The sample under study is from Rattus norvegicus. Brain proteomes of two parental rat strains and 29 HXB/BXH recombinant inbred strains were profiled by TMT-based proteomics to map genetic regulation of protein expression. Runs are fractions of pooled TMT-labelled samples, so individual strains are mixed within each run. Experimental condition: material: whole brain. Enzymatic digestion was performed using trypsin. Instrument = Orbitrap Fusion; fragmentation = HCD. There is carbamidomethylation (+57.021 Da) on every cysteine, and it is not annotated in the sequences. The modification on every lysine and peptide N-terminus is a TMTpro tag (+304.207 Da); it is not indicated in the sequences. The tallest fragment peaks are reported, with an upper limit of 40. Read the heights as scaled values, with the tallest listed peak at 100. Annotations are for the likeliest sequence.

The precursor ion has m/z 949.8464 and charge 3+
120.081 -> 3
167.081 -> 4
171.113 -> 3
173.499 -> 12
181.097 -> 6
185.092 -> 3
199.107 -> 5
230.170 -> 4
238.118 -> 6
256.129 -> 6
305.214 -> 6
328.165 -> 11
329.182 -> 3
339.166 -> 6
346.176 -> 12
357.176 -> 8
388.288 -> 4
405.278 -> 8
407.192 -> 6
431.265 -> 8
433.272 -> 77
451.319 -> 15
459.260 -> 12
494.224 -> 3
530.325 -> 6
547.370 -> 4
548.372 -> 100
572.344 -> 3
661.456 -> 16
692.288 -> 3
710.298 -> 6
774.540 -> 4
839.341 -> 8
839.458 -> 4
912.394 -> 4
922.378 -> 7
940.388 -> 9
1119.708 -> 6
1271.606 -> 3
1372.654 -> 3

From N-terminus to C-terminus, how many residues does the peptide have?
Number of residues: 21.

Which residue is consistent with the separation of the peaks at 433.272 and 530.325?
The step is 97.053; proline (P) has residue mass 97.053 and matches it.

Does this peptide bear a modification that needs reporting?
None.

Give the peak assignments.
[(451.319, "y1 +K"), (548.372, "y2 +P"), (661.456, "y3 +I"), (774.540, "y4 +I"), (1119.708, "y7 +PTF"), (433.272, "b1 +Q"), (530.325, "b2 +P"), (839.458, "b5 +PPD"), (1271.606, "b9"), (1372.654, "b10 +T"), (405.278, "a1"), (167.081, "int(PS-H2O)"), (171.113, "int(TP-CO)"), (181.097, "int(TP-H2O)"), (185.092, "int(PS)"), (199.107, "int(TP)"), (238.118, "int(PSA-H2O)"), (256.129, "int(PSA)"), (328.165, "int(PTF-H2O)"), (346.176, "int(PTF)"), (357.176, "int(TPSA)"), (407.192, "int(PPPD)"), (459.260, "int(PTFI)"), (494.224, "int(PPPDS)"), (572.344, "int(PTFII)"), (120.081, "imm F"), (305.214, "cleaved tag")]

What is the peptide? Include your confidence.
- QPPPDSSEETPSATPTFIIPK	0.99

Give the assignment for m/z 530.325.
Peak m/z 530.325 -> b2: the first 2 residues (QP), charge 1+.

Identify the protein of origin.
Serine/threonine-protein phosphatase 2A activator (Ptpa, A0ABK0L0P6), residues 7 to 27.

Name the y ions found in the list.
y1, y2, y3, y4 and y7.

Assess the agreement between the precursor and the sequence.
The error is -0.9 ppm, given a calculated m/z of 949.8472.